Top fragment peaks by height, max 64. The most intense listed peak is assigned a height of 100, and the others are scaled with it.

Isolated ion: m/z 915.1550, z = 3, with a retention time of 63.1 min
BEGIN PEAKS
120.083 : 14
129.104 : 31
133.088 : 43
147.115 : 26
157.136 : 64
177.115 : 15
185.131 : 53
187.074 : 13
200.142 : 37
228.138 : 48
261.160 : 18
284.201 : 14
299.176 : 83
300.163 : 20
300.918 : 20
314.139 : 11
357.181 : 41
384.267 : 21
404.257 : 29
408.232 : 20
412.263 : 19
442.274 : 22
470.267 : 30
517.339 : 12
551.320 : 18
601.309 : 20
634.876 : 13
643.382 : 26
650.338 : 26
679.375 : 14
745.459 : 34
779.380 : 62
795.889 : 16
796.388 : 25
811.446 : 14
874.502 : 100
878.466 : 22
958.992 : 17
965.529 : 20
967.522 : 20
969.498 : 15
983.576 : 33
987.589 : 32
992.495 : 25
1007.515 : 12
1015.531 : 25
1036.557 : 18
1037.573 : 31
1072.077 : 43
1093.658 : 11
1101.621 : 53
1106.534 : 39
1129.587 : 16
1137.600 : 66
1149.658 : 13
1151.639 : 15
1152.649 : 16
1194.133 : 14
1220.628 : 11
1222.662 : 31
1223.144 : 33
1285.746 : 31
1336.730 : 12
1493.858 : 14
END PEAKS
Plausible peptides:
- ADLGLMLLRPELSDLNNVENQFNK (99%)
Error: +15.3 ppm
Bond coverage: 15 of 23
Protein's organism: Brochothrix thermosphacta
Measured neutral mass: 2742.443 Da
Order not shown by the fragments: A1-D2, P10-L15, N17-V18, N20-Q21
Peaks accounted for: immonium F = 120.083, y1-H2O = 129.104, y1 = 147.115, b2 = 187.074, y2 = 261.160, LGL internal = 284.201, b3 = 300.163, b4 = 357.181, y3 = 408.232, a5 = 442.274, b5 = 470.267, b6 = 601.309, y5 = 650.338, y6 = 779.380, y16++ = 958.992, b9 = 983.576, y8 = 992.495, y17++ = 1015.531, y18++ = 1072.077, y9 = 1106.534, y19++ = 1137.600, y20++ = 1194.133, y21++ = 1222.662

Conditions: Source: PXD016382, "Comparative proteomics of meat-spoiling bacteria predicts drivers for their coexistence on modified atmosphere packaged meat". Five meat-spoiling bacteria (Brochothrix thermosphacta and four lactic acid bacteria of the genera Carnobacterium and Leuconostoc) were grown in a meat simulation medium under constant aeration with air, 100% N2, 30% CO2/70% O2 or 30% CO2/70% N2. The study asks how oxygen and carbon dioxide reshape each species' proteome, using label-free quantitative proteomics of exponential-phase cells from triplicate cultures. Protease: trypsin. MS/MS on Q Exactive HF-X, fragmentation by HCD.